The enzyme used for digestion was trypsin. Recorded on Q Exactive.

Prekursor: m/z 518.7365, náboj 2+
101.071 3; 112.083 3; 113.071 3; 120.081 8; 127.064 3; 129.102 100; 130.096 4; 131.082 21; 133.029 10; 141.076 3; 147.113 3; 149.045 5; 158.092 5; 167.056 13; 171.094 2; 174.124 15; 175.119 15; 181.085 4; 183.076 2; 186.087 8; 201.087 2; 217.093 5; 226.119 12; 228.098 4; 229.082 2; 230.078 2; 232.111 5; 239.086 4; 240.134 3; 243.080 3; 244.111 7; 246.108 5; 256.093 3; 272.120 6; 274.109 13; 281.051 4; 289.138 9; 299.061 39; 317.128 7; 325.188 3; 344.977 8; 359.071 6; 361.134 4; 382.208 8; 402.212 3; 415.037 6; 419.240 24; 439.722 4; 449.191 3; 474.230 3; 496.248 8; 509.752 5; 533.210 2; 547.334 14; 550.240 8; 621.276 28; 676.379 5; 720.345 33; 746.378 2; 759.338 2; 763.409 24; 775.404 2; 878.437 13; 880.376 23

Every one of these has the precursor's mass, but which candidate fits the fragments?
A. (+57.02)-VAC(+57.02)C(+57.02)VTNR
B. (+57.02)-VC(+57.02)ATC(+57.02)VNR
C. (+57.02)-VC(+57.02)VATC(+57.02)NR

C: (+57.02)-VC(+57.02)VATC(+57.02)NR. Number of matched b and y ions: 2 for A, 4 for B and 7 for C.

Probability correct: 90%
Marked peaks:
a1: 129.102
y6: 720.345
y5: 621.276
y7: 880.376
y1: 175.119
y4: 550.240
b2: 317.128
y1-17: 158.092
y3: 449.191
y4-17: 533.210